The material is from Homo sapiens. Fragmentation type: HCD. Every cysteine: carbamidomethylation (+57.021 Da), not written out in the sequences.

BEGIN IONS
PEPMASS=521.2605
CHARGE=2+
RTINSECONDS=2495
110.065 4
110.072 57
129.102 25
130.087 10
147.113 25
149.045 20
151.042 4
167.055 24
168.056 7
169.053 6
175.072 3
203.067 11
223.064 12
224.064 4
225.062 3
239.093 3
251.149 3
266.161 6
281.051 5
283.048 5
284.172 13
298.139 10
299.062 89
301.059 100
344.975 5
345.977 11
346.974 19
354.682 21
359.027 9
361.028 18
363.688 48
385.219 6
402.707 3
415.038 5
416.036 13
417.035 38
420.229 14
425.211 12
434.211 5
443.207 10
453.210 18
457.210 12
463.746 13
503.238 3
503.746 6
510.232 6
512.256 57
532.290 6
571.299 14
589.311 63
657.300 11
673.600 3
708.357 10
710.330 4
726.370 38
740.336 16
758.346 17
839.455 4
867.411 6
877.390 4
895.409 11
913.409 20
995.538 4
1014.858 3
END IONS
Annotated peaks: imm H 110.072, y1-H2O 129.102, y1-NH3 130.087, y1 147.113, a2 175.072, b2 203.067, int LH 251.149, y2-H2O 266.161, y2 284.172, b3-H2O 298.139, y6-H2O^2 354.682, y6^2 363.688, y3 385.219, y7^2 420.229, int HGFT 443.207, b4 453.210, y8^2 463.746, b5 510.232, precursor-H2O^2 512.256, y4 532.290, y5-H2O 571.299, y5 589.311, b6 657.300, y6-H2O 708.357, y6 726.370, b7-H2O 740.336, b7 758.346, y7 839.455, a8 867.411, b8-H2O 877.390, b8 895.409
Proposed peptide: DSLHGFTHK
Confidence: 99%
Mods: none; Elemental formula: C46H68N14O14; Precursor error: +2.4 ppm; Share of listed intensity explained: 54%; Source protein: BBSome complex member BBS1 (BBS1, Q8NFJ9); Organism: Homo sapiens; Precursor neutral mass: 1040.506 Da